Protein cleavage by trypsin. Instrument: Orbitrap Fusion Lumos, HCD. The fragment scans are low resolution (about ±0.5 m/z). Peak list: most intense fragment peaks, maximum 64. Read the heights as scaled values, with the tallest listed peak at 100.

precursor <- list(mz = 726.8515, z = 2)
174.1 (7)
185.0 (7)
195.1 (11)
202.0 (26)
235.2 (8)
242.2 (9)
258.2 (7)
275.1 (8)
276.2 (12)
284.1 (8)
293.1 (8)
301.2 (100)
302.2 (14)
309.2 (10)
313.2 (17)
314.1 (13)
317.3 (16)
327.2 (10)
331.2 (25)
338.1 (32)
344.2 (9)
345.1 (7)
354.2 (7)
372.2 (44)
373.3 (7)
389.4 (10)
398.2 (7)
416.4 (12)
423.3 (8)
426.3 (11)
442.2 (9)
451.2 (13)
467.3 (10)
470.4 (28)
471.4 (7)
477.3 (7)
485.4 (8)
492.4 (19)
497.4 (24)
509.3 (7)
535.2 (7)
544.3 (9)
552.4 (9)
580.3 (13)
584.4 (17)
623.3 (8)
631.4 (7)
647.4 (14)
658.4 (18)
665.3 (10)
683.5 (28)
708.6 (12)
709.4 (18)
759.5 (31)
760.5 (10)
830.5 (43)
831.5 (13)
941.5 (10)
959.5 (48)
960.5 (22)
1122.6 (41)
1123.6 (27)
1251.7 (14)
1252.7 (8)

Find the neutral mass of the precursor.
From (m/z − 1.00728) × 2 we get 1451.688 Da.

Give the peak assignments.
317.3 = y3, 416.4 = y4, 544.3 = y5, 658.4 = y6, 759.5 = y7, 830.5 = y8, 959.5 = y9, 1122.6 = y10, 1251.7 = y11, 202.0 = b2, 331.2 = b3, 623.3 = b5, 242.2 = y2-H2O, 398.2 = y4-H2O, 941.5 = y9-H2O, 185.0 = b2-NH3, 313.2 = b3-H2O, 477.3 = b4-NH3, 174.1 = a2, 760.5 = y7 isotope, 831.5 = y8 isotope, 960.5 = y9 isotope, 1123.6 = y10 isotope, 1252.7 = y11 isotope

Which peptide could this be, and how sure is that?
NSEYEATNQVGLK
Conf.: firm

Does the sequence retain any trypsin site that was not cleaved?
Missed sites: 0.

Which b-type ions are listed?
b2, b3 and b5.

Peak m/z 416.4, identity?
m/z 416.4 is assigned as y4, that is, the last 4 residues (VGLK), charge 1+.

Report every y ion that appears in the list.
y3, y4, y5, y6, y7, y8, y9, y10 and y11.